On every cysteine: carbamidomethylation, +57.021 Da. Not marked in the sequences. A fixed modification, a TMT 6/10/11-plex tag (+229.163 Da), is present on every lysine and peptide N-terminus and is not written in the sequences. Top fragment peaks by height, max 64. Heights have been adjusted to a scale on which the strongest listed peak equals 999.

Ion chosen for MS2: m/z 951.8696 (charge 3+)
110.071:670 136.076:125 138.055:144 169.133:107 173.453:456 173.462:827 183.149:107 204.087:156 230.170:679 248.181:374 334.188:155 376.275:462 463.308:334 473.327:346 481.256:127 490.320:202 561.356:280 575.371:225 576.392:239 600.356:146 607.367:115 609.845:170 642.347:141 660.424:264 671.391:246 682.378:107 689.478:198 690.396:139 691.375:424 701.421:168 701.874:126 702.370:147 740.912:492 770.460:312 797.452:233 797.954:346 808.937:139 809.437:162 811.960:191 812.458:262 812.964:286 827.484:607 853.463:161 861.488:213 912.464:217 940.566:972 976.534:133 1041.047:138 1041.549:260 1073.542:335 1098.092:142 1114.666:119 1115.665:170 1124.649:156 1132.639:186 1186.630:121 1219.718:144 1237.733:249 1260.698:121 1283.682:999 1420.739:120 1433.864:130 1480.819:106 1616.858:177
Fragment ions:
y(1)	376.275
y(3)	575.371
y(4)	690.396
y(5)	853.463
y(7)	1073.542
y(8)	1186.630
y(9)	1283.682
y(9) 2+	642.347
y(10)	1420.739
y(12)	1616.858
y(12) 2+	808.937
b(4)	600.356
b(5)	671.391
b(6)	770.460
b(7)	827.484
b(8)	940.566
b(10)	1124.649
b(11)	1237.733
b(13)	1433.864
y(10)-H2O 2+	701.874
b(11)-H2O	1219.718
int(PVH)	334.188
Imm-H	110.071
Imm-Y	136.076
intact tag	230.170
y(10)-H2O 2+ isotope	702.370
y(12) 2+ isotope	809.437
Hits: {"GIAEAVGLPSIPVHPIGYYDAQK": 0.99}
Chemical formula: C127[13C]8H211N29[15N]2O36; Theoretical neutral mass: 2852.5842 Da; Protein match: Glutamate carboxypeptidase 2 (FOLH1, Q04609); Species: Homo sapiens

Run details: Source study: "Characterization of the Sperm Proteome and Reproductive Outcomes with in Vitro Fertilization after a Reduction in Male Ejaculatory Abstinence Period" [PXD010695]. The biological source of the sample is Homo sapiens. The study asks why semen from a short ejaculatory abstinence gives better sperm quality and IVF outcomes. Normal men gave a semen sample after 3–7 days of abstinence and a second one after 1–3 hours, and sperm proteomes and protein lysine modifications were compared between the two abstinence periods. Recorded for this sample: material: sperm from semen; clinical group: normal. Digested with trypsin. Precursors were fragmented using HCD; instrument: Orbitrap Fusion.